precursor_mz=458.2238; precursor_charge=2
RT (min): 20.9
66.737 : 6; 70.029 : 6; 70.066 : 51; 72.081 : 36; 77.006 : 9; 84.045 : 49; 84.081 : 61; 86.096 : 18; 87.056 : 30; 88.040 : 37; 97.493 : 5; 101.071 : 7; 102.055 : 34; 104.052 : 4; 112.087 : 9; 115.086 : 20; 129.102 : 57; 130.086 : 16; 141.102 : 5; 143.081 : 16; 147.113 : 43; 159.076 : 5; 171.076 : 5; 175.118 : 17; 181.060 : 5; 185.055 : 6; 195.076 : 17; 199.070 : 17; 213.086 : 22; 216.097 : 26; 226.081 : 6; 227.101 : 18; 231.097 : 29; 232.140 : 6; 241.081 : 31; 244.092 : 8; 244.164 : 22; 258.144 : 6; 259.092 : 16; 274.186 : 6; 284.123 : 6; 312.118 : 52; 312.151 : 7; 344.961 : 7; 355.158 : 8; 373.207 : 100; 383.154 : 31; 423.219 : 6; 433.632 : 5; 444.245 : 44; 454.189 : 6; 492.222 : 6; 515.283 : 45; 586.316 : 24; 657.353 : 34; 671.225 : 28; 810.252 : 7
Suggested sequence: EEAAAAPEK
Confidence: almost certain
Competing matches: none found
Mods: none
Formula: C38H62N10O16
Calculated mass: 914.4345 Da
Intensity explained: 65%
Backbone bonds with an ion: 6 of 8
Order taken from the database: P7-E8
Annotation: 70.07 immonium P; 84.05 immonium E-H2O; 84.08 immonium K-NH3; 102.06 a1; 115.09 internal-AA-CO; 129.10 y1-H2O; 130.09 y1-NH3; 143.08 internal-AA; 147.11 y1; 227.10 internal-PE; 231.10 a2; 241.08 b2-H2O; 258.14 y5++; 259.09 b2; 312.12 b3-H2O; 373.21 y3; 383.15 b4-H2O; 444.25 y4; 454.19 b5-H2O; 515.28 y5; 586.32 y6; 657.35 y7

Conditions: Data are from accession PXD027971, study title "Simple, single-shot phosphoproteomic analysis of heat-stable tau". Species listed for the study: Macaca mulatta and Rattus norvegicus. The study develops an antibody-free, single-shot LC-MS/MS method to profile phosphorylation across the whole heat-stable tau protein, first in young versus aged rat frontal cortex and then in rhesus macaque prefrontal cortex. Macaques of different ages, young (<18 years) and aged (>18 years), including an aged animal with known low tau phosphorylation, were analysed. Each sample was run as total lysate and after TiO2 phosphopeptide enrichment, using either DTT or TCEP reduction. Conditions of this sample: material: dorsolateral prefrontal cortex; time: 19.5 years of age; age group: aged, low tau phosphorylation; extract: heat-stable fraction, total lysate (unenriched). Proteins were subjected to digestion with trypsin. Tandem mass spectra were obtained on Q Exactive.